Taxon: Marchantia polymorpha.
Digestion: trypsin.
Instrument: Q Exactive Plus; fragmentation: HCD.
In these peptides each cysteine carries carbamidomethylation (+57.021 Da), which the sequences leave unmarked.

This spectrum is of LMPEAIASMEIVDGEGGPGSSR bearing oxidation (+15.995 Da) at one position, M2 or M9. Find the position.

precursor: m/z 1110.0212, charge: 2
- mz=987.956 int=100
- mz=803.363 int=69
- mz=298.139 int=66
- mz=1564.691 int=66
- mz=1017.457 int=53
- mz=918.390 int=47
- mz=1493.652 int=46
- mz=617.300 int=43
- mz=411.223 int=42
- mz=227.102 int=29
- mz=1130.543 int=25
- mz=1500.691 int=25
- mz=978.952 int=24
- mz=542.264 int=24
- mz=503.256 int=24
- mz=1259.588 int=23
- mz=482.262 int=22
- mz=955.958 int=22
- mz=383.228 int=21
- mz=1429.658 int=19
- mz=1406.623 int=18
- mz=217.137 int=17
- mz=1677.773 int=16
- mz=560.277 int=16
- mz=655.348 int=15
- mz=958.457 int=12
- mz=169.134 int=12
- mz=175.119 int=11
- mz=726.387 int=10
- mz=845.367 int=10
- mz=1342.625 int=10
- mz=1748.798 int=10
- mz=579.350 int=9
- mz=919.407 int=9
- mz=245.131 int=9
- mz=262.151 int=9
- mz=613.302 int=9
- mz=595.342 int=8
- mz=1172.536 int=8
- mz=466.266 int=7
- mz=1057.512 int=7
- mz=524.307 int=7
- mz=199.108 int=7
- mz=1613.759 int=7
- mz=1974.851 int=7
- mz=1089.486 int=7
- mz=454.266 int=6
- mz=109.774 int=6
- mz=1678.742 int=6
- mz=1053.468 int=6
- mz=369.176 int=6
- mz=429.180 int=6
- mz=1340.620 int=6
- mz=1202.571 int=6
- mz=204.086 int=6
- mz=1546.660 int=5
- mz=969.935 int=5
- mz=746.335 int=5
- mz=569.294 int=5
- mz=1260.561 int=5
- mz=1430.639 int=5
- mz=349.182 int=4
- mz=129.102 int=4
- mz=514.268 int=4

With the modification on M9 there is a fit to y20^2 at 987.956, y15 at 1493.652 and y16 at 1564.691; with it on M2 there is not. The modification is placed on M9, which gives LMPEAIASM[+15.9949]EIVDGEGGPGSSR.

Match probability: 0.99
Matched peaks: 987.956: y20^2 | 803.363: y9 | 298.139: internal-PEA | 1564.691: y16 | 1017.457: y11 | 918.390: y10 | 1493.652: y15 | 617.300: y7 | 411.223: internal-PEAI | 227.102: internal-PE | 1130.543: y12 | 1500.691: y16-64 | 978.952: y20-18^2 | 542.264: b5 | 503.256: y5 | 1259.588: y13 | 482.262: internal-PEAIA | 955.958: y20-64^2 | 1429.658: y15-64 | 1406.623: y14 | 217.137: a2 | 1677.773: y17 | 560.277: y6 | 655.348: b6 | 175.119: y1 | 726.387: b7 | 1342.625: y14-64 | 1748.798: y18 | 245.131: b2 | 262.151: y2 | 199.108: internal-PE-28 | 1089.486: b10 | 1053.468: y21^2 | 429.180: internal-MPEA | 1202.571: b11 | 746.335: y8 | 569.294: internal-PEAIAS | 349.182: y3 | 514.268: a5